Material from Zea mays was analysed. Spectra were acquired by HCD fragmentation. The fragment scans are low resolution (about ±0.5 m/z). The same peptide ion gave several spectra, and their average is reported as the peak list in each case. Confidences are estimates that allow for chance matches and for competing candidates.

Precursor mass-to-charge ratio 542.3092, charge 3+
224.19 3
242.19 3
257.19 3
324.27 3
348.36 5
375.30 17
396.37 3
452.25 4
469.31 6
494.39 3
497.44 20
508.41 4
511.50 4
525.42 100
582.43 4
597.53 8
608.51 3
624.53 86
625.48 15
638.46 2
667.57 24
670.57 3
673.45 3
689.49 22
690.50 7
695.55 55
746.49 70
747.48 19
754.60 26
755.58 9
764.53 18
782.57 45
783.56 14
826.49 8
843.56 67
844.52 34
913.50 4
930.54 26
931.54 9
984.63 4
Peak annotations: {"375.30": "y3+", "689.49": "y6+", "746.49": "y7+", "843.56": "y8+", "930.54": "y9+", "525.42": "b5+", "624.53": "b6+", "695.55": "b7+", "348.36": "b7++", "782.57": "b8+", "826.49": "y8-NH3+", "913.50": "y9-NH3+", "984.63": "y10-NH3+", "324.27": "b3-NH3+", "508.41": "b5-NH3+", "764.53": "b8-H2O+", "673.45": "b14-H2O++", "242.19": "a2+", "497.44": "a5+", "667.57": "a7+", "754.60": "a8+", "625.48": "b6+ 13C", "690.50": "y6+ 13C", "747.48": "y7+ 13C", "783.56": "b8+ 13C", "844.52": "y8+ 13C", "931.54": "y9+ 13C"}
Proposed sequence: RIAALVASPGNAELSR
Conf.: 0.90
Mods: none
Molecular formula: C69H121N23O22
Theoretical neutral mass: 1623.9057 Da
Bond coverage: 7 of 15
Order not fixed by the main ion series: R1-L5, N11-E13, L14-R16